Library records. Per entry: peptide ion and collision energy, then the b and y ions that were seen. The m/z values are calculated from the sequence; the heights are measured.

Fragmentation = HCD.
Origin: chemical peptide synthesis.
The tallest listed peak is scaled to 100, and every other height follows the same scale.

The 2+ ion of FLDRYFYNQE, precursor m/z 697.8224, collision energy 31
148.060;20 y1
261.160;19 b2
276.119;37 y2
376.187;6 b3
390.162;23 y3
503.245;5 b7^2+
532.288;35 b4
553.225;5 y4
624.288;11 y9^2+
695.351;27 b5
842.420;100 b6
1005.483;96 b7
1019.458;4 y7
1119.526;88 b8
1134.485;16 y8
1247.584;14 b9

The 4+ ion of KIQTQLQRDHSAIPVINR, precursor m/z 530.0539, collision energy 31
175.119;7 y1
289.162;3 y2
299.687;64 y5^2+
356.229;2 y6^2+
402.246;24 y3
416.898;8 b10^3+
445.909;27 b11^3+
469.588;23 b12^3+
501.314;16 y4
507.283;3 b13^3+
556.315;2 b9^2+
598.367;100 y5
624.844;9 b10^2+
668.360;8 b11^2+
703.879;40 b12^2+
711.451;2 y6
760.421;14 b13^2+

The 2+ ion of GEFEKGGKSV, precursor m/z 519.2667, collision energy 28
118.086;8 y1
187.071;50 b2
205.118;57 y2
288.179;3 y6^2+
333.213;4 y3
334.140;20 b3
352.701;3 y7^2+
390.235;3 y4
426.235;100 y8^2+
447.256;34 y5
460.727;59 b9^2+
463.182;17 b4
490.756;11 y9^2+
575.351;44 y6
591.277;4 b5
704.394;37 y7
705.320;6 b7
833.415;54 b8
851.462;58 y8
920.447;6 b9

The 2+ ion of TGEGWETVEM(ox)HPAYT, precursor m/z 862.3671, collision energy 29
120.066;3 y1
159.076;71 b2
283.129;35 y2
288.119;49 b3
345.140;46 b4
451.219;73 y4
531.220;48 b5
588.278;37 y5
637.261;6 b11^2+
660.262;37 b6
690.300;4 y11^2+
718.811;3 y12^2+
721.306;11 b13^2+
735.313;30 y6
761.310;13 b7
783.332;7 y13^2+
802.838;10 b14^2+
860.378;9 b8
864.356;62 y7
963.424;47 y8
989.421;4 b9
1064.472;100 y9
1136.456;5 b10
1193.514;88 y10
1273.515;12 b11
1379.594;18 y11
1436.615;24 y12
1441.605;3 b13

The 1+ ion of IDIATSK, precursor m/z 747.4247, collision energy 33
147.113;18 y1
229.118;45 b2
234.145;54 y2
335.193;100 y3
342.202;64 b3
406.230;64 y4
413.239;24 b4
514.287;14 b5
519.314;70 y5
601.319;2 b6
634.341;19 y6

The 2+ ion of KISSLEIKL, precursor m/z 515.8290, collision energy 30
132.102;11 y1
242.186;56 b2
260.197;85 y2
329.218;7 b3
373.281;41 y3
450.282;4 b8^2+
502.324;7 y4
529.334;11 b5
615.408;4 y5
658.377;56 b6
702.440;7 y6
771.461;89 b7
789.472;100 y7
899.556;7 b8
902.556;37 y8

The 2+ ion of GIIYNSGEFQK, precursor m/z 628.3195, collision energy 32
147.113;8 y1
171.113;40 b2
275.171;10 y2
284.197;30 b3
422.240;26 y3
486.725;1 y8^2+
543.267;1 y9^2+
551.282;5 y4
608.304;21 y5
695.336;42 y6
809.379;76 y7
972.442;100 y8
1085.526;27 y9

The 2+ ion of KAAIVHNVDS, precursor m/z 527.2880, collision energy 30
106.050;6 y1
200.139;9 b2
221.077;10 y2
271.176;6 b3
310.698;14 b6^2+
367.719;100 b7^2+
384.261;10 b4
417.253;36 b8^2+
434.188;4 y4
474.767;75 b9^2+
483.329;10 b5
571.247;24 y5
620.388;15 b6
670.315;12 y6
734.431;9 b7
783.400;5 y7
833.499;8 b8
854.437;19 y8
925.474;25 y9

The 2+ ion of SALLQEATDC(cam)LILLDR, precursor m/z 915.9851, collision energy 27
159.076;8 b2
175.119;15 y1
272.160;100 b3
290.146;32 y2
385.245;31 b4
403.230;32 y3
513.303;12 b5
516.314;68 y4
629.398;18 y5
642.346;20 b6
713.383;10 b7
723.867;9 y12^2+
742.482;9 y6
780.409;12 y13^2+
814.430;4 b8
836.951;4 y14^2+
902.513;22 y7
929.457;4 b9
1017.540;34 y8
1089.488;5 b10
1118.587;67 y9
1189.625;86 y10
1202.572;5 b11
1315.656;7 b12
1318.667;90 y11
1446.726;65 y12
1541.824;2 b14
1559.810;13 y13

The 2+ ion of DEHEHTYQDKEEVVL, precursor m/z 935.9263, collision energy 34
231.170;16 y2
245.077;4 b2
382.136;66 b3
511.178;63 b4
520.707;6 b8^2+
578.221;18 b9^2+
642.268;21 b10^2+
648.237;44 b5
706.789;69 b11^2+
749.285;36 b6
771.311;100 b12^2+
820.845;51 b13^2+
870.379;5 b14^2+
912.348;25 b7
1040.407;44 b8
1155.434;56 b9
1283.529;10 b10
1360.674;5 y11
1541.614;7 b12

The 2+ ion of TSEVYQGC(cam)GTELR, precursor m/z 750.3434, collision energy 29
175.119;8 y1
189.087;17 b2
288.203;12 y2
318.130;58 b3
417.198;27 b4
417.246;3 y3
460.716;3 y8^2+
518.293;4 y4
542.248;8 y9^2+
575.315;16 y5
580.261;6 b5
591.782;2 y10^2+
656.304;1 y11^2+
708.320;2 b6
735.345;13 y6
792.367;92 y7
920.425;62 y8
1083.489;100 y9
1182.557;23 y10
1311.600;7 y11

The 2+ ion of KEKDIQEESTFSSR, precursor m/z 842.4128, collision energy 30
175.119;25 y1
258.145;14 b2
349.183;13 y3
386.240;33 b3
496.251;13 y4
501.267;18 b4
614.351;42 b5
684.331;29 y6
713.844;100 y12^2+
742.409;19 b6
778.365;57 y13^2+
813.374;31 y7
871.452;20 b7
942.416;45 y8
1070.475;94 y9
1183.559;44 y10
1298.586;40 y11

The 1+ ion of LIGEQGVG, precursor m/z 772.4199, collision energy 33
175.108;31 y2
227.175;100 b2
232.129;11 y3
284.197;75 b3
360.188;78 y4
413.239;68 b4
541.298;23 b5
598.320;33 b6
697.388;29 b7